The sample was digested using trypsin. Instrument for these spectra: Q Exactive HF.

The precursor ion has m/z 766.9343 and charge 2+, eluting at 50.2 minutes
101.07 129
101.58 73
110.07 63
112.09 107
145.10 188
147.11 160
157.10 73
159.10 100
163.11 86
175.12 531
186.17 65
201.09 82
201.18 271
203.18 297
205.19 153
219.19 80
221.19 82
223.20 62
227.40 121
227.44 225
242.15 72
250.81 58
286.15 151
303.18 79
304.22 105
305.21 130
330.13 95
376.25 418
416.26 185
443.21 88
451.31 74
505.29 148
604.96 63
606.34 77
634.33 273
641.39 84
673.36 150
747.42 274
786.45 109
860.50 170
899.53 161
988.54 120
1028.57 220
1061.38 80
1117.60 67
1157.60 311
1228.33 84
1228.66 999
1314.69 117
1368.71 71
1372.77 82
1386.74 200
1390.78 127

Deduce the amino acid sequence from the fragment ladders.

Taking the precursor at m/z 766.9343 with its charge of 2+, we get a neutral mass of 1531.854 Da.

Series: y; read from: C-terminus; start: water plus a proton (19.018):
y1 175.12: +156.10 = R
y2 303.18: +128.06 = Q
y3 416.26: +113.08 = L/I
y5 673.36: +257.10 = a mass that would fit A + W, or C(+57.02) + P, or E + Q
y6 786.45: +113.09 = L/I
y7 899.53: +113.08 = L/I
y8 1028.57: +129.04 = E
y9 1157.60: +129.03 = E
Going from the last y ion to the whole peptide (MH+): 375.26 = A with the terminal +304.21

The b ladder begins at 1.007 (a proton) and is read from the N-terminus:
b1 376.25: +375.24 = A with the terminal +304.21
b2 505.29: +129.04 = E
b3 634.33: +129.04 = E
b4 747.42: +113.09 = L/I
b5 860.50: +113.08 = L/I
b6 988.54: +128.04 = Q

The complement of y 416.26 lies 129.07 from b 988.54: E

Result: [+304.2054]-AEELIQEIQR, 1531.851 Da (calculated). Caveat: nothing in these steps tells L from I.

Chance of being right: 99%
Matched peaks: imm Q = 101.07, imm R-NH3 = 112.09, y1 = 175.12, internal IQ = 242.15, y2-NH3 = 286.15, y2 = 303.18, cleaved tag = 305.21, b1 = 376.25, y3 = 416.26, b2 = 505.29, a3 = 606.34, b3 = 634.33, y5 = 673.36, b4 = 747.42, y6 = 786.45, b5 = 860.50, y7 = 899.53, b6 = 988.54, y8 = 1028.57, b7 = 1117.60, y9 = 1157.60